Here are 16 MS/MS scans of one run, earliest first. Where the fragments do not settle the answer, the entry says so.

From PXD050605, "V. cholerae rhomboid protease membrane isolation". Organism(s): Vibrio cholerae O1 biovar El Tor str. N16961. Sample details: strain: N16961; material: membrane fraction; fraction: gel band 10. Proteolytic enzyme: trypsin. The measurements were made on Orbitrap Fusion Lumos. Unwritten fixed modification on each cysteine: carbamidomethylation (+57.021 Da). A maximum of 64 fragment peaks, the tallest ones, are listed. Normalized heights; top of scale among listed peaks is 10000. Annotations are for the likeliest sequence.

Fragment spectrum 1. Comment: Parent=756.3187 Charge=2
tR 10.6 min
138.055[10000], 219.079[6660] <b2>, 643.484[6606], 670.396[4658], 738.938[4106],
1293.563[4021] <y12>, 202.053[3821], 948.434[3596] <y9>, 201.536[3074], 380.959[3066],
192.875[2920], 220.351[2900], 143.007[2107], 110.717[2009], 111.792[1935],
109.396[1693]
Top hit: AM(+15.99)SEEESNSAANQK (0.60); something unlisted (0.40)

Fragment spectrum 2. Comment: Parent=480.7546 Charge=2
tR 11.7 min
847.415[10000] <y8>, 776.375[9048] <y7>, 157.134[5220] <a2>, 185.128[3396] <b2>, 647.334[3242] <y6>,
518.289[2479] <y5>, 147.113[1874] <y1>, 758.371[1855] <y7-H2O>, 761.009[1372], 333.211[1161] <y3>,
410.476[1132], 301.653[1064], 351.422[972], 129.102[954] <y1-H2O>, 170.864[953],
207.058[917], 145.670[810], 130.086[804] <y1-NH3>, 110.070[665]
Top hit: IAEEGQSVK (0.99)

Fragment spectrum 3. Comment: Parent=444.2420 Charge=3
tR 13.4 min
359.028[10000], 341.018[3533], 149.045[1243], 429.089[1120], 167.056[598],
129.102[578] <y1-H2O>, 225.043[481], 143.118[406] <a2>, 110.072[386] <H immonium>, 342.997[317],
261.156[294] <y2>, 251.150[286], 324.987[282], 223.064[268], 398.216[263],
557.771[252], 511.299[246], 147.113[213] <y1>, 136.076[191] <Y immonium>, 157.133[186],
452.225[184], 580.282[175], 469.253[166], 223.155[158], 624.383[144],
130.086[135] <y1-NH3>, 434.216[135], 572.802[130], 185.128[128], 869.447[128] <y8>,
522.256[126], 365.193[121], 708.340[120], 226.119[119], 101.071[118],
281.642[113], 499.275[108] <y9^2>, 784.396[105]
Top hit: GIYKLETHAGNK (0.90)

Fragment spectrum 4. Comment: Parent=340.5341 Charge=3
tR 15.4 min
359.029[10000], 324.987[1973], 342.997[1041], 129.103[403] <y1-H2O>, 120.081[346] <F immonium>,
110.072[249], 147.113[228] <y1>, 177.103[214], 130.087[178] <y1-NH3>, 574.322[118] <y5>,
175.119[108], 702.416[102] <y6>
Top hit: LGFKDNVVK (0.90)

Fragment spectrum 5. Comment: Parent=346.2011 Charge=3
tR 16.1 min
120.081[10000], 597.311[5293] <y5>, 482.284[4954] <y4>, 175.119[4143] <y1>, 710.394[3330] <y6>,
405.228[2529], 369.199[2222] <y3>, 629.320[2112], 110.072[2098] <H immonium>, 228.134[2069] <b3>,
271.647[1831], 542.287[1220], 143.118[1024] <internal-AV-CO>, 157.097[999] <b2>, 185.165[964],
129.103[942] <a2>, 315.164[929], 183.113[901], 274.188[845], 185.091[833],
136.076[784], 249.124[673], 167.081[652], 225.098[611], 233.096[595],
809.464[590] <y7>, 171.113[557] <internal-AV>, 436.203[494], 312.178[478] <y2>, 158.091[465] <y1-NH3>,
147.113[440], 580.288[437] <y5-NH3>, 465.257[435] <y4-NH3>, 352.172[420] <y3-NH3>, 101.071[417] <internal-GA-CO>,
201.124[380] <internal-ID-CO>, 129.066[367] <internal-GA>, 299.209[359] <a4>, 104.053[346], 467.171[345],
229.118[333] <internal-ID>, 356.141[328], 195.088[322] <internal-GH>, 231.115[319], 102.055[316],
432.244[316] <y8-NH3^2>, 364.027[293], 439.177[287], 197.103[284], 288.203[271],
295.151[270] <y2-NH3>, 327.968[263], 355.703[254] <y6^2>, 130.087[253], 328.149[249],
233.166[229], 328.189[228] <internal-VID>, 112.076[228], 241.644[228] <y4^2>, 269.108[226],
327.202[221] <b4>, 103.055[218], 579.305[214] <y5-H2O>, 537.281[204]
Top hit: VGAVIDLGHR (0.99)

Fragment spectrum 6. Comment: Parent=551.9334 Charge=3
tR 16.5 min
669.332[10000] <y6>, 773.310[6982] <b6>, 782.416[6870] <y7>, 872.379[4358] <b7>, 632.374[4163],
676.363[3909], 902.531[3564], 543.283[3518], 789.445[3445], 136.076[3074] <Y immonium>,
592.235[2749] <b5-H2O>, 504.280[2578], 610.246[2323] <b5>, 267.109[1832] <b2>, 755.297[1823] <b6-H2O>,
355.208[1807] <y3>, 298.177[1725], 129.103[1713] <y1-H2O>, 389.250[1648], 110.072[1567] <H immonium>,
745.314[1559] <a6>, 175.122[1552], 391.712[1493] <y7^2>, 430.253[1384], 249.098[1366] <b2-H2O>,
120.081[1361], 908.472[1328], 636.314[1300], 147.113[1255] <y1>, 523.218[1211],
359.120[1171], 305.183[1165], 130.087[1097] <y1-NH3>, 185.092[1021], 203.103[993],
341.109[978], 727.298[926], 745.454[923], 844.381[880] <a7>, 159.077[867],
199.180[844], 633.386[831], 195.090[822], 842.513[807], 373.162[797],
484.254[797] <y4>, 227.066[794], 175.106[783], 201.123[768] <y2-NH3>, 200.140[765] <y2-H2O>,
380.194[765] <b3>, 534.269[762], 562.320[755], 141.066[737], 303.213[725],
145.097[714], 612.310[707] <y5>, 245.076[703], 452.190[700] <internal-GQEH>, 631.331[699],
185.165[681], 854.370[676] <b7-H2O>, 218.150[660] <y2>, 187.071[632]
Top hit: EHLDDYVIGQEHAK (0.99)

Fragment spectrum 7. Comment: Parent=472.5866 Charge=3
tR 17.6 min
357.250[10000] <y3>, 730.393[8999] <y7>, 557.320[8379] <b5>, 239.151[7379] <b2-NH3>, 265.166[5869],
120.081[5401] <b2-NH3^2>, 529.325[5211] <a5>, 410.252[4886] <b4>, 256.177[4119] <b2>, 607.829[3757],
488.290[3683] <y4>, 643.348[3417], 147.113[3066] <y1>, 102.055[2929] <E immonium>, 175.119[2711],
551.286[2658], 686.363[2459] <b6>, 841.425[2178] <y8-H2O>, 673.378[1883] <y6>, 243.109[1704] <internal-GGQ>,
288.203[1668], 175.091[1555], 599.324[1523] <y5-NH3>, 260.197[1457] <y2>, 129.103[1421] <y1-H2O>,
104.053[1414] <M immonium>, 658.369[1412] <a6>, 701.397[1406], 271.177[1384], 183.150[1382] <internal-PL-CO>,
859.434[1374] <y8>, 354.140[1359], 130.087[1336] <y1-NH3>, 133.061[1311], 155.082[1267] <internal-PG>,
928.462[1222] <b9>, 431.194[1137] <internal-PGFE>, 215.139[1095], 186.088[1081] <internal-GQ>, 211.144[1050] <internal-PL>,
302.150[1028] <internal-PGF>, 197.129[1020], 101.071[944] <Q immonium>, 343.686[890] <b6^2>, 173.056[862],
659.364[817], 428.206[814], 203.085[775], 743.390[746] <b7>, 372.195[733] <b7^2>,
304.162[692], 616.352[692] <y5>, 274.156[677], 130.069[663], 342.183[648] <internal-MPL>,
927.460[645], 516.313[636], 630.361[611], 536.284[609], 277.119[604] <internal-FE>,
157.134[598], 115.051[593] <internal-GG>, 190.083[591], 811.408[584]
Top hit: VRPGFEGGQMPLK (0.99)

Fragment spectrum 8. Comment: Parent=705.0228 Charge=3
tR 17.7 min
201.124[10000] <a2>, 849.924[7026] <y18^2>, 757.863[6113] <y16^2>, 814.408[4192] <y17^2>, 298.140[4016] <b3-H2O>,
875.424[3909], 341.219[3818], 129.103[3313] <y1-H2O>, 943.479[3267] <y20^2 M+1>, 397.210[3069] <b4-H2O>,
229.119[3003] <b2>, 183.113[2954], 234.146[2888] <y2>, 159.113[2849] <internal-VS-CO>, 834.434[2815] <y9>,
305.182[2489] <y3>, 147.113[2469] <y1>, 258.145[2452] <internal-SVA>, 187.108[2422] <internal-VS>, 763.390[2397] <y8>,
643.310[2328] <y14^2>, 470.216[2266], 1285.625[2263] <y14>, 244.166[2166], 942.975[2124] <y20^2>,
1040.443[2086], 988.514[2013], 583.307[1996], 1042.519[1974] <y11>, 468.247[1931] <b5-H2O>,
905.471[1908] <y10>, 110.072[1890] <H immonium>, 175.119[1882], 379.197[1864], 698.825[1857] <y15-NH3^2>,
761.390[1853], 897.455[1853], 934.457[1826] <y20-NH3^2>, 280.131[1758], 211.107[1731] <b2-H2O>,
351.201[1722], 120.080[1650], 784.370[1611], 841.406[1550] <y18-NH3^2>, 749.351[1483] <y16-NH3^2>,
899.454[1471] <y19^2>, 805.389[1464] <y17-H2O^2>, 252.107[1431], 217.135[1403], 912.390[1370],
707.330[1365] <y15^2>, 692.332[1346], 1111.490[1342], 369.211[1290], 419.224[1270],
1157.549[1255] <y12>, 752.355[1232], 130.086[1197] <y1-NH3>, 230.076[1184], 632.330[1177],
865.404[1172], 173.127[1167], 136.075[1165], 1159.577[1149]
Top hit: EVSVALTQGADHAAASATQASK (0.99)
Looks chimeric with: FNHAISNLDNINENVNASK, 3+, precursor 705.35. Ions: y4 419.224, b4 470.216, b7 784.370, y8 875.424, b8 897.455

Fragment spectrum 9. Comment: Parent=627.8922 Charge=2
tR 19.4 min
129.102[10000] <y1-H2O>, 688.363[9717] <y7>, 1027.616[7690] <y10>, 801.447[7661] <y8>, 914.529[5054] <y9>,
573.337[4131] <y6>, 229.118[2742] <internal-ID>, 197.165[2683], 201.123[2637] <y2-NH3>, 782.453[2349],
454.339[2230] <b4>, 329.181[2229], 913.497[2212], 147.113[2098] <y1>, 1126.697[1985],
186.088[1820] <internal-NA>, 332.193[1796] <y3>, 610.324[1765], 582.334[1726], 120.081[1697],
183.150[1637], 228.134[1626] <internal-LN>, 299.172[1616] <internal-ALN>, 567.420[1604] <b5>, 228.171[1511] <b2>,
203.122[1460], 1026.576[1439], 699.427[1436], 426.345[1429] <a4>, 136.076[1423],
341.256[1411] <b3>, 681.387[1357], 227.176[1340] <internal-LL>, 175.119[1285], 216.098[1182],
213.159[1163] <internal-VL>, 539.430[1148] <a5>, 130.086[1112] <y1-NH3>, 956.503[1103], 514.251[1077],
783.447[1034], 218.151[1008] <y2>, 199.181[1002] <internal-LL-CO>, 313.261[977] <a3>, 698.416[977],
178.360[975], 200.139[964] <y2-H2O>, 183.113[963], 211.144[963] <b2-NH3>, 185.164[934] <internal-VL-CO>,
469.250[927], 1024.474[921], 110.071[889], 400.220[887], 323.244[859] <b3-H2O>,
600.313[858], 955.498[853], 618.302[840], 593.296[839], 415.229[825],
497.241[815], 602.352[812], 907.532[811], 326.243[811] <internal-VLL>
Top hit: KVLLIDGALNAK (0.99)

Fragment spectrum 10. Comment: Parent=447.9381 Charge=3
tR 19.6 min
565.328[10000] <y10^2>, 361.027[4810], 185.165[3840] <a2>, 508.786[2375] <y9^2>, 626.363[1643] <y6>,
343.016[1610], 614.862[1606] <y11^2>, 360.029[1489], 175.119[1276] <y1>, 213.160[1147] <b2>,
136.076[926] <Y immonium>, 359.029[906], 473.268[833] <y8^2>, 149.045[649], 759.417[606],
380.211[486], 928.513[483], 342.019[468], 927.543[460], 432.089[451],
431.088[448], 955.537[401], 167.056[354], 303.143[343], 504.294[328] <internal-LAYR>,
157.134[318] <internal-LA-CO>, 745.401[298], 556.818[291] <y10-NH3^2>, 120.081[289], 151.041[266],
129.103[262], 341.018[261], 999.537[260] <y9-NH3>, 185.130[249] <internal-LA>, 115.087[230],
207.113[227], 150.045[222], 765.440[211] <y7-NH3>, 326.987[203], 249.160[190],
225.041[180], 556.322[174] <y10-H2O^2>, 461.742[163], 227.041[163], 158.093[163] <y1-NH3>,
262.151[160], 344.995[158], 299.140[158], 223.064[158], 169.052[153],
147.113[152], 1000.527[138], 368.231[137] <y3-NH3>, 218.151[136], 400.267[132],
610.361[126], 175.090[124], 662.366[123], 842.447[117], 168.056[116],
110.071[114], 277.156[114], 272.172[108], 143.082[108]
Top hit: LVLAYRPGSPLR (0.99)

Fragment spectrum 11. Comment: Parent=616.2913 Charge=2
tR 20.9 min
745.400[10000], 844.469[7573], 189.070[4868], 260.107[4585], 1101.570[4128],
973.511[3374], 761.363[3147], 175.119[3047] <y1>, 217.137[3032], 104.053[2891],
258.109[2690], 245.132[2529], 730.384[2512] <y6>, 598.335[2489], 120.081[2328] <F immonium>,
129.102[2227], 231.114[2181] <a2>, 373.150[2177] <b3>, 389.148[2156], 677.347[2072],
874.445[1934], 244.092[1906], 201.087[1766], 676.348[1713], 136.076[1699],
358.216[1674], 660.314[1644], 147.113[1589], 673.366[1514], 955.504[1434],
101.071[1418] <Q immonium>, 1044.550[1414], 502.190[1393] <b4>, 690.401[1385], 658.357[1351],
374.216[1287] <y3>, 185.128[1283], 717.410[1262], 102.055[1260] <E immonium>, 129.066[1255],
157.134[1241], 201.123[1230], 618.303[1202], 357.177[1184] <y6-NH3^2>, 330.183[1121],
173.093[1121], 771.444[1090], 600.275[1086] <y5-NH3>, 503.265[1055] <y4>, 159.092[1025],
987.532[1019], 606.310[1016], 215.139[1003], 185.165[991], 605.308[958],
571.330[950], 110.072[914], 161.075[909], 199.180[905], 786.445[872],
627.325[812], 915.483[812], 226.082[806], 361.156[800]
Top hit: (-17.03)-QFNELNEAQR (0.90)

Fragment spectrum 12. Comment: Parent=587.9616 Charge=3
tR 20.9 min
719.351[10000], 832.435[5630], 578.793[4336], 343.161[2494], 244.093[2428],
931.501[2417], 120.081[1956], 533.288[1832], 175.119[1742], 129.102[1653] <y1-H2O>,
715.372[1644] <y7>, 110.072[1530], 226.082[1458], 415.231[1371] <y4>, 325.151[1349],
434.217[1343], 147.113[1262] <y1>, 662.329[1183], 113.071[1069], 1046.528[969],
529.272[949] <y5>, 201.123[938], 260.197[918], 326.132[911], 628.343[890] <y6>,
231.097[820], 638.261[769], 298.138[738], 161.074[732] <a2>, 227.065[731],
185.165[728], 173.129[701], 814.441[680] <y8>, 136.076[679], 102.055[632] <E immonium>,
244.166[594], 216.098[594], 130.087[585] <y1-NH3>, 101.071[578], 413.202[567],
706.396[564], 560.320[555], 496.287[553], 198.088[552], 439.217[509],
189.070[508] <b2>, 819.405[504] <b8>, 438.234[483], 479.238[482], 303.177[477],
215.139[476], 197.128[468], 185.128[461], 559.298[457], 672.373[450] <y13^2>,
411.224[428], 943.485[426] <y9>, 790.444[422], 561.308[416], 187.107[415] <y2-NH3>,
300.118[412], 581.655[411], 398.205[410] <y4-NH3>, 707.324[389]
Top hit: GMETVSLTEVSVNPNGK (0.90)

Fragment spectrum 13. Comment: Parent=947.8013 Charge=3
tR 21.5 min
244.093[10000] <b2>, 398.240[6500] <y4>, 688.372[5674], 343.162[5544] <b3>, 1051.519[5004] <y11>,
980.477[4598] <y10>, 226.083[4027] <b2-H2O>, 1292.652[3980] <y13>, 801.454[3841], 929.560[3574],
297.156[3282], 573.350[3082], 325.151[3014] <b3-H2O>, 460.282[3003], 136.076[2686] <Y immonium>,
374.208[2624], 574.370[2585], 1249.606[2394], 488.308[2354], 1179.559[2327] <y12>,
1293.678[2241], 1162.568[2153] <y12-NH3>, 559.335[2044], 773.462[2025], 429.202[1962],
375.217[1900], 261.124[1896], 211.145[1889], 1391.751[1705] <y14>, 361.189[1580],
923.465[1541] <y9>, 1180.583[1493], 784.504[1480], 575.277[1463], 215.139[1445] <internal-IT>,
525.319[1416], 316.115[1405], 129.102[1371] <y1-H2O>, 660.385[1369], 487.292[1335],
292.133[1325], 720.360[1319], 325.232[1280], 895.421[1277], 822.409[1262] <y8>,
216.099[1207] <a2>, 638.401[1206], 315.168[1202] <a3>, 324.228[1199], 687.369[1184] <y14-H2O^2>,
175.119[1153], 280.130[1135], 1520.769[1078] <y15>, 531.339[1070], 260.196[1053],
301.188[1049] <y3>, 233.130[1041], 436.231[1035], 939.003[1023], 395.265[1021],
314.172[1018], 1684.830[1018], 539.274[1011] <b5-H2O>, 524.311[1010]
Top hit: ENVITTDSGLQYEVLQAGTGTEHPGPK (0.90)

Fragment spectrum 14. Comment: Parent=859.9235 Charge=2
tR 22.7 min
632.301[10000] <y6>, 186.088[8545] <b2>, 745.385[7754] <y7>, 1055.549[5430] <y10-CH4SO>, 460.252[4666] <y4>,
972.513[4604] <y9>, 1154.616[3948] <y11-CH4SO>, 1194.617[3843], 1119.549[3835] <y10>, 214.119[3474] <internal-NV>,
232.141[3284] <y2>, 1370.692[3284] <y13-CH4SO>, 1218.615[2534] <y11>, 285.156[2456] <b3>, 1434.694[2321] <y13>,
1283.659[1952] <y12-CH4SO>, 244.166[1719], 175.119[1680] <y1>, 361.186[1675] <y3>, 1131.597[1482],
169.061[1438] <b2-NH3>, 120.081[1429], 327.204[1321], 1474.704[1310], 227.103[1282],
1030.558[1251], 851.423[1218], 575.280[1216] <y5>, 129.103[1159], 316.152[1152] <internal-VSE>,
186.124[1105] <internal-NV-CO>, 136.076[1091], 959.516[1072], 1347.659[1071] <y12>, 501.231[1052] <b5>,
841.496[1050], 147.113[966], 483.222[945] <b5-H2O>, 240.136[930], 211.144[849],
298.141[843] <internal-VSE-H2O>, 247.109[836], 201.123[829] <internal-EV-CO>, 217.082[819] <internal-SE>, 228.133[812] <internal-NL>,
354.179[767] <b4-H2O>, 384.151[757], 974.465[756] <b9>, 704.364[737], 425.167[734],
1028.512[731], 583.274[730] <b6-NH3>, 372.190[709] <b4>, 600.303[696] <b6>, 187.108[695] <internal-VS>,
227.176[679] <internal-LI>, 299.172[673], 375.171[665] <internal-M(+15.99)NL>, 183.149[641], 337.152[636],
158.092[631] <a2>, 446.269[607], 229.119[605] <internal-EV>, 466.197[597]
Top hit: ANVSEVM(+15.99)NLIGDVEGR (0.99)

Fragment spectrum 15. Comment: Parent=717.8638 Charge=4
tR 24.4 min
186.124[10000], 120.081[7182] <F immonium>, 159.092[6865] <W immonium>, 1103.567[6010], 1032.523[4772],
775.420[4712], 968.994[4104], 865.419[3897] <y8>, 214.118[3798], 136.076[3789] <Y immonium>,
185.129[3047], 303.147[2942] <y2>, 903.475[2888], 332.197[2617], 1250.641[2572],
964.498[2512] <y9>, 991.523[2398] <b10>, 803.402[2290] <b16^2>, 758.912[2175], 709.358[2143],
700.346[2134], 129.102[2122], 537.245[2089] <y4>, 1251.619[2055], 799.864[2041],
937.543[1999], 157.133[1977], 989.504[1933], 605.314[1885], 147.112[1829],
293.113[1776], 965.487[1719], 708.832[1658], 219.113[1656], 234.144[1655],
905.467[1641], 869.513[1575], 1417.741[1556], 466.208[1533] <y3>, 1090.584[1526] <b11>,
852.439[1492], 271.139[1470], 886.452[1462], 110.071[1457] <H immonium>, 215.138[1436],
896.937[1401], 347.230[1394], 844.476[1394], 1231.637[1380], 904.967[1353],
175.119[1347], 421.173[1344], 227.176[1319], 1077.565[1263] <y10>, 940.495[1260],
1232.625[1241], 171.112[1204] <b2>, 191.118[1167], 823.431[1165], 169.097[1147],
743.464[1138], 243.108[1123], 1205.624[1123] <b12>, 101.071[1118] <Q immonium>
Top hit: LGSDIAHSPIVDSANQWLVGATVAYHF (0.90)

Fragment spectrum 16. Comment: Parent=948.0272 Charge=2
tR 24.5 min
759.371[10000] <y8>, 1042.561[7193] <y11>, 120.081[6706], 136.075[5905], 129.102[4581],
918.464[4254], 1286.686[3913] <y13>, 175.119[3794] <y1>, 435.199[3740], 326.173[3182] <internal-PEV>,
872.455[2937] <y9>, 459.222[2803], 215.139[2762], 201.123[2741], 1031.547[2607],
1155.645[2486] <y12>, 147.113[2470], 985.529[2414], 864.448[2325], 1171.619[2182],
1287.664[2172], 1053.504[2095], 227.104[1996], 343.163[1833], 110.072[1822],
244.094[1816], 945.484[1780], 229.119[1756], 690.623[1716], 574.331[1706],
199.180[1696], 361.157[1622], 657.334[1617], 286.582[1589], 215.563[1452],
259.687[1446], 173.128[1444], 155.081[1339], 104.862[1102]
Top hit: LGLPEVMLGLLPGSGGTQR (0.90)